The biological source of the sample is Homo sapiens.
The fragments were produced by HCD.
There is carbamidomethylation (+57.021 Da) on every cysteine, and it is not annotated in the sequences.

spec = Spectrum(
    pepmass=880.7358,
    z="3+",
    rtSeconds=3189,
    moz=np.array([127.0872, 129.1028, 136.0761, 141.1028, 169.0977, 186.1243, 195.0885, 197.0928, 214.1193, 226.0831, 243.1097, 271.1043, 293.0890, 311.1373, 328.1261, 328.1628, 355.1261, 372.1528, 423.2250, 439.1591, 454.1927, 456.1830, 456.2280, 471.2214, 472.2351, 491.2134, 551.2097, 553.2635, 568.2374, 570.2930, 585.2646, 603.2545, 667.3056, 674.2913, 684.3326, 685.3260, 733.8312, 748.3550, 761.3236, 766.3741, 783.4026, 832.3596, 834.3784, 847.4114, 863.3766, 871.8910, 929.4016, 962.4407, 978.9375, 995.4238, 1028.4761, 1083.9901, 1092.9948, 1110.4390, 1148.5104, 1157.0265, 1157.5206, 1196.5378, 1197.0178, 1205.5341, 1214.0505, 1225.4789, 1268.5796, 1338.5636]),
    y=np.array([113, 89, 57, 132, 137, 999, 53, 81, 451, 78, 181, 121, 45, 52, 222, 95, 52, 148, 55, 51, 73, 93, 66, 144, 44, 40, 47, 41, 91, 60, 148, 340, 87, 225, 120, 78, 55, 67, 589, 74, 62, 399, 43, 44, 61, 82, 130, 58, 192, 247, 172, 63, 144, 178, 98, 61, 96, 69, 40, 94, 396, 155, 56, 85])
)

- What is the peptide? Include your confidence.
  NVNQEVVDFEKLDDYASAFQGHD - secure

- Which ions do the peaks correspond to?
  imm Y at 136.08, a2 at 186.12, int(GH) at 195.09, b2-NH3 at 197.09, b2 at 214.12, int(NQ) at 243.11, y2 at 271.10, b3-NH3 at 311.14, y3 at 328.13, b3 at 328.16, int(NQE) at 372.15, y4-NH3 at 439.16, y4 at 456.18, int(VNQE) at 471.22, int(VDFE) at 491.21, b5-NH3 at 568.24, b5 at 585.26, y5 at 603.25, b6-NH3 at 667.31, y6 at 674.29, b6 at 684.33, y13++ at 733.83, y7 at 761.32, b7-NH3 at 766.37, b7 at 783.40, y8 at 832.36, y15-NH3++ at 863.38, y15++ at 871.89, y16++ at 929.40, y17++ at 978.94, y9 at 995.42, y18++ at 1028.48, b10-NH3 at 1157.52, y21-NH3++ at 1205.53, y21++ at 1214.05, y11 at 1225.48, y12 at 1338.56